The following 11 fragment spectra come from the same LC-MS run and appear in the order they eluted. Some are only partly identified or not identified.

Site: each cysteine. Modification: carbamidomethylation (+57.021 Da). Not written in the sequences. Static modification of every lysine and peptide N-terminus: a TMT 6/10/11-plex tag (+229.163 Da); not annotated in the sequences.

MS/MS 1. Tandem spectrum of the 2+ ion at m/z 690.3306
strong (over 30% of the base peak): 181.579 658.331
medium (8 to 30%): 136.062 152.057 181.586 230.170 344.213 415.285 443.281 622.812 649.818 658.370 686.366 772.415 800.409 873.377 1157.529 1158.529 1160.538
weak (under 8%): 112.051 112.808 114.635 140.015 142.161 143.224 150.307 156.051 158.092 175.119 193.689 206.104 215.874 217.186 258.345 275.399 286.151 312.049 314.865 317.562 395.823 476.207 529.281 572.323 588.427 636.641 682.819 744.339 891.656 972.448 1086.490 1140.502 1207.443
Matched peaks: y1-NH3 (158.092); y1 (175.119); intact tag (230.170); b1 (344.213); a2 (415.285); b2 (443.281); b3 (572.323); precursor-CH4SO 2+ (658.331); a4 (658.370); b4 (686.366); y7-CH4SO (744.339); a5 (772.415); b5 (800.409); y8-CH4SO (873.377); y9-CH4SO (972.448)
Sequence: NVENNM[Oxidation]NSGR [0.90]
Precursor error: +0.3 ppm
Share of listed intensity explained: 41%
Bond coverage: 6 of 9

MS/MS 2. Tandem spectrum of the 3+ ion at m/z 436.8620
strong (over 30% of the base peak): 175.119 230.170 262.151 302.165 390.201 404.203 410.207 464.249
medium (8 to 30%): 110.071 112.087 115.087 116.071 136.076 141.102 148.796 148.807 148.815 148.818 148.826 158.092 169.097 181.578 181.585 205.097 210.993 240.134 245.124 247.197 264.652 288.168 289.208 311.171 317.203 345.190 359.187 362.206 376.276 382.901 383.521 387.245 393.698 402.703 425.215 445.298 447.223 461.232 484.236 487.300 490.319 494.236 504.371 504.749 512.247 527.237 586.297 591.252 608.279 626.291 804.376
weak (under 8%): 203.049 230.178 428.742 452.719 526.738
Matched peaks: immonium R-NH3 (112.087); immonium Y (136.076); y1-NH3 (158.092); y1 (175.119); intact tag (230.170); y2-NH3 (245.124); y2 (262.151); b3 2+ (302.165); b4 2+ (359.187); a1 (362.206); b1 (390.201); b5-H3PO4 2+ (393.698); precursor-H3PO4 3+ (404.203); y3 (425.215); b2 (447.223); y4-H3PO4 (494.236); b3-NH3 (586.297); y5-H3PO4 (608.279)
Sequence: CGRNS[Phospho]YSR [0.99]
Precursor error: -0.2 ppm
Share of listed intensity explained: 44%
Bond coverage: 7 of 7

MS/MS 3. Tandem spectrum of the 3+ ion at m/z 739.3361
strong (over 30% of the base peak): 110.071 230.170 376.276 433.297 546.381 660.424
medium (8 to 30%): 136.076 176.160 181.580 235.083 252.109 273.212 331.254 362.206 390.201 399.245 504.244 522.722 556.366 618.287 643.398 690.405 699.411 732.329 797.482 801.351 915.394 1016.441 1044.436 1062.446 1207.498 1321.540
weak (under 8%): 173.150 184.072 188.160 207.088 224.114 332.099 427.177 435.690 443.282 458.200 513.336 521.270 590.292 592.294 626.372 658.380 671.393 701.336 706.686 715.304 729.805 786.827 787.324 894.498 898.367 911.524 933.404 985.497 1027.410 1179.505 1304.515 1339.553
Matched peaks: immonium H (110.071); immonium Y (136.076); int. NH-CO (224.114); intact tag (230.170); int. NH (252.109); a1 (362.206); y1 (376.276); b1 (390.201); y5 2+ (399.245); y2 (433.297); b2 (504.244); y3 (546.381); a3 (590.292); b3 (618.287); y4-NH3 (643.398); y4 (660.424); b4-NH3 (715.304); b10-H3PO4 2+ (729.805); b4 (732.329); b11-H3PO4 2+ (786.827); b11-H3PO4 2+ iso1 (787.324); y5 (797.482); b5-H3PO4 (801.351); y6-NH3 (894.498); y6 (911.524); b6-H3PO4 (915.394); b7-H3PO4 (1044.436); b8-H3PO4 (1207.498); b9-H3PO4 (1321.540)
Sequence: CNNNS[Phospho]NEYNHNIGK [0.99]
Precursor error: -0.8 ppm
Share of listed intensity explained: 70%
Bond coverage: 10 of 13

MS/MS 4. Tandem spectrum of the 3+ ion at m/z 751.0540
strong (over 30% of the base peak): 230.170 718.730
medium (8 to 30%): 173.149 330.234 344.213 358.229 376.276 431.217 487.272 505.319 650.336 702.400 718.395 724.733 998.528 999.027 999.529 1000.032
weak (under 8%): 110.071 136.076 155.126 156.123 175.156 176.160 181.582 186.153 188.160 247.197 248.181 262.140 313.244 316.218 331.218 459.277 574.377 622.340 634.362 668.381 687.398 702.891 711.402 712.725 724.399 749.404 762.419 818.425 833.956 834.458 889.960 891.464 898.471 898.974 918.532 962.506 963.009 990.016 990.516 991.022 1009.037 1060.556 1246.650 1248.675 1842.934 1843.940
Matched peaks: immonium Y (136.076); intact tag (230.170); a1 (330.234); b1 (358.229); y1 (376.276); a2 (459.277); b2 (487.272); y2 (505.319); a3 (622.340); y3 (634.362); b3 (650.336); y7 2+ (668.381); int. SKEQ (702.400); y8-H3PO4 2+ (702.891); precursor-H3PO4 3+ (718.395); b4 (749.404); y4 (762.419); b5-H3PO4 (818.425); y10-H3PO4 2+ (833.956); y5 (891.464); y11-H3PO4 2+ (898.471); y11-H3PO4 2+ iso1 (898.974)
Sequence: QEYVS[Phospho]SKEQEEK [0.95]
Precursor error: +0.5 ppm
Share of listed intensity explained: 47%
Bond coverage: 10 of 11

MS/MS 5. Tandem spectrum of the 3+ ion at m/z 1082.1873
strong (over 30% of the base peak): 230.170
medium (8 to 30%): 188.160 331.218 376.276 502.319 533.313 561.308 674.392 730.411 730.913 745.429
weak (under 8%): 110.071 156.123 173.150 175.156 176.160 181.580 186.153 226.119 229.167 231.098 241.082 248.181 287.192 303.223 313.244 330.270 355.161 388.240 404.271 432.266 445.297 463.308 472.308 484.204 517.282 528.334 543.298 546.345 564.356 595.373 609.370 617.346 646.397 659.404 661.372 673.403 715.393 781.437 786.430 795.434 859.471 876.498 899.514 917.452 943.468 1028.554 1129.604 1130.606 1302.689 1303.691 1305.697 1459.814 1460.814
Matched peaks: intact tag (230.170); a1 (303.223); b1 (331.218); int. EPQ (355.161); y1 (376.276); a2 (404.271); b2 (432.266); y2-H2O (445.297); y2 (463.308); int. EPQE (484.204); a3 (533.313); b3-H2O (543.298); y3-H3PO4 (546.345); b3 (561.308); a4 (646.397); y4-H3PO4 (661.372); b4 (674.392); int. NKQD (715.393); b9 2+ (730.411); b9 2+ iso1 (730.913); b5 (745.429); b6 (859.471); b9 (1459.814); b9 iso1 (1460.814)
Sequence: TTELANKQDEPQEENGNEDT[Phospho]SK [0.55]; TTELANKQDEPQEENGNEDTS[Phospho]K [0.45]

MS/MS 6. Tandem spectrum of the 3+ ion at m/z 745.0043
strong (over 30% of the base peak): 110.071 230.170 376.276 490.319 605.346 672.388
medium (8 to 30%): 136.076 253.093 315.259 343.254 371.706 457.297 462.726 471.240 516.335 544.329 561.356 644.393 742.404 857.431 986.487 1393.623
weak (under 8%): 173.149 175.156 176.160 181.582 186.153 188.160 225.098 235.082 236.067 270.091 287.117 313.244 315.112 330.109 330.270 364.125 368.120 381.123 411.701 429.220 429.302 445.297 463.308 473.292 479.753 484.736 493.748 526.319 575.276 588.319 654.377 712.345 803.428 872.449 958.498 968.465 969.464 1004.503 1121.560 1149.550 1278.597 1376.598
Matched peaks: immonium H (110.071); immonium Y (136.076); int. DH-CO (225.098); intact tag (230.170); int. DH (253.093); a1 (315.259); b1 (343.254); int. DHD (368.120); y4 2+ (371.706); y1 (376.276); y5 2+ (429.220); a2 (429.302); b2 (457.297); y2-NH3 (473.292); y6-H2O 2+ (484.736); y2 (490.319); a3 (516.335); b3-H2O (526.319); b3 (544.329); y7 2+ (575.276); y3-NH3 (588.319); y3 (605.346); a4 (644.393); b4-H2O (654.377); b4 (672.388); precursor-H3PO4 3+ (712.345); y4 (742.404); b5 (803.428); y5 (857.431); b6-H3PO4 (872.449); y6-H2O (968.465); y6-H2O iso1 (969.464); b9-H3PO4 (1278.597); b10-H3PO4 (1393.623)
Sequence: INSQMS[Phospho]NYEDHDNK [0.99]
Precursor error: -0.6 ppm
Share of listed intensity explained: 79%
Bond coverage: 11 of 13

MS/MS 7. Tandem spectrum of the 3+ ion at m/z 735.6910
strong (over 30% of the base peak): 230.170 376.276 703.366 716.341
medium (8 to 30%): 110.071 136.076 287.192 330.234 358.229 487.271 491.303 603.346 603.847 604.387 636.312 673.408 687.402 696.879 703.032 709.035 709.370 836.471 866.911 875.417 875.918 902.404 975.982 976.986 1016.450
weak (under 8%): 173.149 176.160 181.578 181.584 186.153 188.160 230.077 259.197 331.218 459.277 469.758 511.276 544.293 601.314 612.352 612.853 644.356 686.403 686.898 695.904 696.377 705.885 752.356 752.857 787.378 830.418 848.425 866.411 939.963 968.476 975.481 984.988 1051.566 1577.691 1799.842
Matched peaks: immonium Y (136.076); int. DN (230.077); intact tag (230.170); a1 (259.197); b1 (287.192); a2 (330.234); b2 (358.229); y1 (376.276); a3 (459.277); b3 (487.271); y2 (491.303); b4 (544.293); b5 (601.314); y8-H3PO4 2+ (603.346); y8-H3PO4 2+ iso1 (603.847); y3 (604.387); b11 2+ (636.312); y4-H3PO4 (673.408); y10-H3PO4 2+ (696.377); precursor-H3PO4 3+ (703.032); b6 (716.341); b13-H3PO4 2+ (752.356); b13-H3PO4 2+ iso1 (752.857); b7 (787.378); y5-H3PO4 (836.471); b15-H3PO4 2+ (866.411); b15-H3PO4 2+ iso1 (866.911); b8 (902.404); b9 (1016.450)
Sequence: GAEGGDADNVRYS[Phospho]IDK [0.99]
Precursor error: -0.2 ppm
Share of listed intensity explained: 62%
Bond coverage: 13 of 15

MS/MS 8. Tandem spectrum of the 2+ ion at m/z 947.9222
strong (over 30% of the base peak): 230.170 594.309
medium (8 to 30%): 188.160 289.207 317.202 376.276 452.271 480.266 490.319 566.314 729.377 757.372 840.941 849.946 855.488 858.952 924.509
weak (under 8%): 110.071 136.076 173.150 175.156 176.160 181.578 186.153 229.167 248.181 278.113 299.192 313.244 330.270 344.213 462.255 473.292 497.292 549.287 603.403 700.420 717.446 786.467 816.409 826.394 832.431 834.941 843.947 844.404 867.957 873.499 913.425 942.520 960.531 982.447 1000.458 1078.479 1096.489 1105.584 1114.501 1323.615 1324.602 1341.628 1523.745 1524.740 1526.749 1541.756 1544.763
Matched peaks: immonium Y (136.076); intact tag (230.170); a1 (289.207); b1 (317.202); y1 (376.276); a2 (452.271); b2-H2O (462.255); y2-NH3 (473.292); b2 (480.266); y2 (490.319); a3 (566.314); b3 (594.309); y3 (603.403); y4-NH3 (700.420); y4 (717.446); a4 (729.377); b4 (757.372); y5-H3PO4 (786.467); b5-H3PO4 (826.394); y6-H3PO4 (873.499); b6-H3PO4 (913.425)
Sequence: SYNYS[Phospho]SS[Phospho]NINK [0.65]; SYNYSS[Phospho]S[Phospho]NINK [0.35]

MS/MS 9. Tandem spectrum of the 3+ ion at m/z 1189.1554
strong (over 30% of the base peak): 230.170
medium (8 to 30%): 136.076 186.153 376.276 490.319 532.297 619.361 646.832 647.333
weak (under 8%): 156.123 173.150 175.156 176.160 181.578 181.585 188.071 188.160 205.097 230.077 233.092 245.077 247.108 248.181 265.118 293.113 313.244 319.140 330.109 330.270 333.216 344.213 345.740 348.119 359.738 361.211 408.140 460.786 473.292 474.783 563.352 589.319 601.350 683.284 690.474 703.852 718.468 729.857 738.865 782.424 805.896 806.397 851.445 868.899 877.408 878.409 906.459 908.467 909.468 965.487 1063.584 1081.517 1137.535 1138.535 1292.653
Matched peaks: immonium Y (136.076); intact tag (230.170); a1 (333.216); b2 2+ (359.738); b1 (361.211); y1 (376.276); int. YDE (408.140); y2-NH3 (473.292); b4 2+ (474.783); y2 (490.319); b5 2+ (532.297); b6 2+ (589.319); y3-H2O (601.350); y3 (619.361); b7 2+ (646.832); b7 2+ iso1 (647.333); a2 (690.474); b8 2+ (703.852); b2 (718.468); y4 (782.424); y5-H3PO4 (851.445); b11-H3PO4 2+ (877.408); y6-H3PO4 (965.487); b5 (1063.584); b7 (1292.653)
Sequence: MKTEDNDNS[Phospho]YDEYEDDNS[Phospho]YENK [0.80]; MKTEDNDNSY[Phospho]DEYEDDNS[Phospho]YENK [0.10]; MKTEDNDNSYDEY[Phospho]EDDNS[Phospho]YENK [0.10]

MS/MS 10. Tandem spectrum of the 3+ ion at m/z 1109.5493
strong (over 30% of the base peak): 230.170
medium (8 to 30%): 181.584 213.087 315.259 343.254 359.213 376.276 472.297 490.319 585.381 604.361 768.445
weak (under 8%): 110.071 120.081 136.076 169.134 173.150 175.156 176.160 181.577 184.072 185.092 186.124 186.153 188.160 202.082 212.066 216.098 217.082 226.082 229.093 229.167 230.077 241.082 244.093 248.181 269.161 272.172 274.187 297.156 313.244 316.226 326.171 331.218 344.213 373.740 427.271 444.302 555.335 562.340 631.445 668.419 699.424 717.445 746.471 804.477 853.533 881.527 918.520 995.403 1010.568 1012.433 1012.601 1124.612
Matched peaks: intact tag (230.170); a1 (331.218); b1 (359.213); y1 (376.276); a2 (444.302); b2 (472.297); y2 (490.319); b3 (585.381); y3 (604.361); b4 (699.424); y4 (717.445); b5-H3PO4 (768.445); y5 (804.477); b6-H3PO4 (881.527); y6 (918.520); b7-H3PO4 (1010.568); b8-H3PO4 (1124.612)
Sequence: EIINS[Phospho]IENVSETNNNNSNINSINNK [0.90]
Precursor error: +2.0 ppm
Share of listed intensity explained: 56%
Bond coverage: 10 of 24

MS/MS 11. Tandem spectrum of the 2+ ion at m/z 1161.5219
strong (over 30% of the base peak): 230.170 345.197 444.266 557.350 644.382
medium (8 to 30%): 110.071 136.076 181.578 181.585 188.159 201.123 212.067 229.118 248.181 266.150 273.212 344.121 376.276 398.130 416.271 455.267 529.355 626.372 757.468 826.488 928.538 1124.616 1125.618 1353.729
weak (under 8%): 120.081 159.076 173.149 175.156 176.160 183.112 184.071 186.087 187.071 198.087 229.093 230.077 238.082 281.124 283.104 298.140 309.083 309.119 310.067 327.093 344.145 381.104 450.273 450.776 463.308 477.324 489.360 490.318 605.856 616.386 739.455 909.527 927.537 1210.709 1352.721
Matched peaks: y2-H2O (229.118); intact tag (230.170); int. NND (344.121); y3-NH3 (344.145); b1 (345.197); a2 (416.271); b2 (444.266); a3 (529.355); b3 (557.350); a4 (616.386); b4-H2O (626.372); b4 (644.382); b5-H2O (739.455); b5 (757.468); b6-H3PO4 (826.488); b7-H3PO4 (927.537)
Sequence: DVISIS[Phospho]TQS[Phospho]IDIDANNDL [0.75]; DVISIST[Phospho]QS[Phospho]IDIDANNDL [0.15]

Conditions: The sample material stems from Plasmodium falciparum 3D7. The sample: strain: 3D7 DiCre PP7-HA:loxP; material: schizonts (saponin-lysed parasite pellet); medium: RPMI 1640 with Albumax II in human erythrocytes; extract: SMOAC phosphopeptide enrichment, basic reversed-phase fractionation; tmt channels: vehicle (DMSO) vs rapamycin-induced PP7 disruption, 5 each; fraction: fraction 4. The proteins had been digested by trypsin. Fragmentation: HCD; instrument: Orbitrap Eclipse.